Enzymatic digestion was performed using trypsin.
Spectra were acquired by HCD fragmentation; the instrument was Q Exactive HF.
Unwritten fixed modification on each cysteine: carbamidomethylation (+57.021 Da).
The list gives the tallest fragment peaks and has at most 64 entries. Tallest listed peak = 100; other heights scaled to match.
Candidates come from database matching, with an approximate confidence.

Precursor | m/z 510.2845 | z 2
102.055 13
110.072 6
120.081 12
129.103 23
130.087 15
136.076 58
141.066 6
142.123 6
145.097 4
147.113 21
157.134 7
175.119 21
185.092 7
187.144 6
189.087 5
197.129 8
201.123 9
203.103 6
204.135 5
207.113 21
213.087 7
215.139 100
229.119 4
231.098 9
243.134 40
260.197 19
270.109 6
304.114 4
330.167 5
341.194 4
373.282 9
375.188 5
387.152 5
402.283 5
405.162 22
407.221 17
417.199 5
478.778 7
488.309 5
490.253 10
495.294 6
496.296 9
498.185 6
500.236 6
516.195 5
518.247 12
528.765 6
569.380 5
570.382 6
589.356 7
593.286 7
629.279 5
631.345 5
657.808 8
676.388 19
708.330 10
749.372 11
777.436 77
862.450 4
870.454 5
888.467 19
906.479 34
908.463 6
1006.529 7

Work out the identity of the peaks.
147.113 = y1 +K; 260.197 = y2 +L; 373.282 = y3 +I; 488.309 = y4 +D; 589.356 = y5 +T; 676.388 = y6 +S; 777.436 = y7 +T; 906.479 = y8 +E; 243.134 = b2 +IE; 129.103 = y1-H2O; 130.087 = y1-NH3; 888.467 = y8-H2O; 629.279 = b6-H2O; 215.139 = a2; 189.087 = internal TS; 201.123 = internal DI-CO; 203.103 = internal ET-CO; 213.087 = internal ET-H2O; 229.119 = internal DI; 231.098 = internal ET; 304.114 = internal STD; 330.167 = internal TDI; 405.162 = internal TSTD; 417.199 = internal STDI; 102.055 = imm E

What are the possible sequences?
IETSTDILK, 0.99

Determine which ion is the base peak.
m/z 215.139 is a2: the first 2 residues (IE), charge 1+, minus CO.

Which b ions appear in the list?
b2.

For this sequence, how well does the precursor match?
The calculated m/z equals 510.2846; accordingly, the error equals -0.2 ppm.

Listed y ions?
y1, y2, y3, y4, y5, y6, y7 and y8.